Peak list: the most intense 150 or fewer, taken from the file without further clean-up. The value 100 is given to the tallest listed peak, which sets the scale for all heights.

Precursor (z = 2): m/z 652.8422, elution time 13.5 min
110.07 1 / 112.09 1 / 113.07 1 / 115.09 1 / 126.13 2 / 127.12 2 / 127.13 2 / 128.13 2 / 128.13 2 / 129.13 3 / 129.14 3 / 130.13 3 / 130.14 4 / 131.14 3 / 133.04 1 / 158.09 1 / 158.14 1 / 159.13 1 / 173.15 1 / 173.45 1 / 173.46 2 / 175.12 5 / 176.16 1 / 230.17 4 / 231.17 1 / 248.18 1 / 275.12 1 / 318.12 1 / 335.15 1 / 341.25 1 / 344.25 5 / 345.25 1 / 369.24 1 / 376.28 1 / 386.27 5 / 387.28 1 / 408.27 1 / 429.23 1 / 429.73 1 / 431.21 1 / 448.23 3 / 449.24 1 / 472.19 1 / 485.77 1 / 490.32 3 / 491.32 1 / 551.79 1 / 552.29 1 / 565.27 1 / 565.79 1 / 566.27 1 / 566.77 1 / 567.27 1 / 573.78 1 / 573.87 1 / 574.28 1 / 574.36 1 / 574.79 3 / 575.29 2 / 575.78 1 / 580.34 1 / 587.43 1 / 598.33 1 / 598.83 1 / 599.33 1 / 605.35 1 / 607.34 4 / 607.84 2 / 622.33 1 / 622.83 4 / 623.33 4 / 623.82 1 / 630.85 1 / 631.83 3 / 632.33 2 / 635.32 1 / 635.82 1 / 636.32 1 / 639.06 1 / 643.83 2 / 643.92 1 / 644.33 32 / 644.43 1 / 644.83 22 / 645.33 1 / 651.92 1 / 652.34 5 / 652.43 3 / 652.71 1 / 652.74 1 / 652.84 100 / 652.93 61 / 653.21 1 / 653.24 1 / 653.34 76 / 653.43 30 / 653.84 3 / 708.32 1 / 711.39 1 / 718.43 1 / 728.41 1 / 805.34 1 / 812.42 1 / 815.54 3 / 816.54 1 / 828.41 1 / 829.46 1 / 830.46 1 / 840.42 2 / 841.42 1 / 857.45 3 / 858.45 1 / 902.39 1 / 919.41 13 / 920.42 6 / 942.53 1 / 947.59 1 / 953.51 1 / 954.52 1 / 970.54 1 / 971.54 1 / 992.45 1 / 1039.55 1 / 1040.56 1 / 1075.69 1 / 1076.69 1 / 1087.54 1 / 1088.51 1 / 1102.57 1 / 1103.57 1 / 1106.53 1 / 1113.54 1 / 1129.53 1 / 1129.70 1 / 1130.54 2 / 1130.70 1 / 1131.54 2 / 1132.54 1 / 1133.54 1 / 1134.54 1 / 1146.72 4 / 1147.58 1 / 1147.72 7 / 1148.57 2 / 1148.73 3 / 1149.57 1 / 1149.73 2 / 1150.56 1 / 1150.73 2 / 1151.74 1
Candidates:
1. (tmt)-RPNMELC(cam)R [very high]
Modified residues: a TMT 6/10/11-plex tag on the N-terminus and carbamidomethylation on C7; Molecular formula: C50[13C]4H94N17[15N]O15S2; Calculated monoisotopic mass: 1303.6692 Da; Share of listed intensity explained: 46%; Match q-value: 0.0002; Measured neutral mass: 1303.670 Da; Residues whose order the peaks leave open: P2-N3
Fragment matches: 112.09: immonium R-NH3; 126.13: reporter; 127.12: reporter; 127.13: reporter; 128.13: reporter; 128.13: reporter; 129.13: reporter; 129.14: reporter; 130.13: reporter; 130.14: reporter; 131.14: reporter; 133.04: immonium C(cam); 158.09: y1-NH3; 175.12: y1; 230.17: intact tag; 231.17: intact tag iso1; 318.12: y2-NH3; 335.15: y2; 386.27: b1; 387.28: b1 iso1; 429.23: b5++; 429.73: b5++ iso1; 431.21: y3-NH3; 448.23: y3; 449.24: y3 iso1; 472.19: PNME internal; 485.77: b6++; 565.79: b7++; 580.34: b3-NH3; 643.83: parent-H2O++; 644.33: parent-NH3++; 644.83: parent-NH3++ iso1; 645.33: parent-NH3++ iso2; 652.84: parent++; 708.32: y5; 711.39: b4-NH3; 728.41: b4; 805.34: y6-NH3; 840.42: b5-NH3; 841.42: b5-NH3 iso1; 857.45: b5; 858.45: b5 iso1; 902.39: y7-NH3; 919.41: y7; 920.42: y7 iso1; 942.53: a6; 953.51: b6-NH3; 954.52: b6-NH3 iso1; 970.54: b6; 971.54: b6 iso1; 1113.54: b7-NH3

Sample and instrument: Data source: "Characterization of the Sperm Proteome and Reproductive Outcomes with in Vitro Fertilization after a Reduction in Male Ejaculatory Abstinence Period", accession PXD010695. The origin of the sample is Homo sapiens. The sample: material: sperm from semen; clinical group: normal. Proteolysis: trypsin. Acquisition details: instrument Orbitrap Fusion, fragmentation HCD.